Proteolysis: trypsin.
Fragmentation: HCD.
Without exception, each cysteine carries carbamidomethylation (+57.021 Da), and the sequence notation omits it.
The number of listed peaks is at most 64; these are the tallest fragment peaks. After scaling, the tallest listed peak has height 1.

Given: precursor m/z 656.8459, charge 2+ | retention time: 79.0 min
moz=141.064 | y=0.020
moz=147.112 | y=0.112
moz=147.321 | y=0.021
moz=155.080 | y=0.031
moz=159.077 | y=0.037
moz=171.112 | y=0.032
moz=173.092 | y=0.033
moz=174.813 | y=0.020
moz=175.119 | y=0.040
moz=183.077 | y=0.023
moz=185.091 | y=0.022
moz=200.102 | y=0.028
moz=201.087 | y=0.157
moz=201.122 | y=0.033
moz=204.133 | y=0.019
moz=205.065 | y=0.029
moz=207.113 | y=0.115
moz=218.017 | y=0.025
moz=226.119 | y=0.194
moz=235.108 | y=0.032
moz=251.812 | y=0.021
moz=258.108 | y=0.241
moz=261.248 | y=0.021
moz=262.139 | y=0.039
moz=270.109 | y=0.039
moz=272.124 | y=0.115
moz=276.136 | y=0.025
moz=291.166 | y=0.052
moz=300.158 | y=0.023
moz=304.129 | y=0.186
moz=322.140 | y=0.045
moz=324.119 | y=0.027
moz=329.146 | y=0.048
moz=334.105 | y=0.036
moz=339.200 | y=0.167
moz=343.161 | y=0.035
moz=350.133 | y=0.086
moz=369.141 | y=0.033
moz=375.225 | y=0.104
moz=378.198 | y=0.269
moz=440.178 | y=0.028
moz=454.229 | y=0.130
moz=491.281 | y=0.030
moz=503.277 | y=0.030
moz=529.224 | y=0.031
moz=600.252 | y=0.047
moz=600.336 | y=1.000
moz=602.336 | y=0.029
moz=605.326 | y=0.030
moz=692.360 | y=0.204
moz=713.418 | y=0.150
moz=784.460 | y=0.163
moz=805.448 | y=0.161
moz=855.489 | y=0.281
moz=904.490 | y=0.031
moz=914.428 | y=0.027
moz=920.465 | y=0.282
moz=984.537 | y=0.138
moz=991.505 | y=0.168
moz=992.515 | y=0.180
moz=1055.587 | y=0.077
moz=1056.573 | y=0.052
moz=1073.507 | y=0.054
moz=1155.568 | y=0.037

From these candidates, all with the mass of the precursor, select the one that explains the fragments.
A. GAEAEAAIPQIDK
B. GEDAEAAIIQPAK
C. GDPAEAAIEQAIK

The answer is A. Matched b and y ion counts: 14 for A, 1 for B and 2 for C.

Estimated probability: 90%
Matched peaks: 147.112 is y1 +K; 262.139 is y2 +D; 375.225 is y3 +I; 503.277 is y4 +Q; 600.336 is y5 +P; 713.418 is y6 +I; 784.460 is y7 +A; 855.489 is y8 +A; 984.537 is y9 +E; 1055.587 is y10 +A; 258.108 is b3 +GAE; 329.146 is b4 +A; 529.224 is b6 +EA; 600.252 is b7 +A; 440.178 is b5-H2O; 920.465 is b10-H2O; 173.092 is internal AE-CO; 183.077 is internal AE-H2O; 201.087 is internal AE; 226.119 is internal PQ; 272.124 is internal AEA; 339.200 is internal IPQ; 343.161 is internal AEAA; 454.229 is internal PQID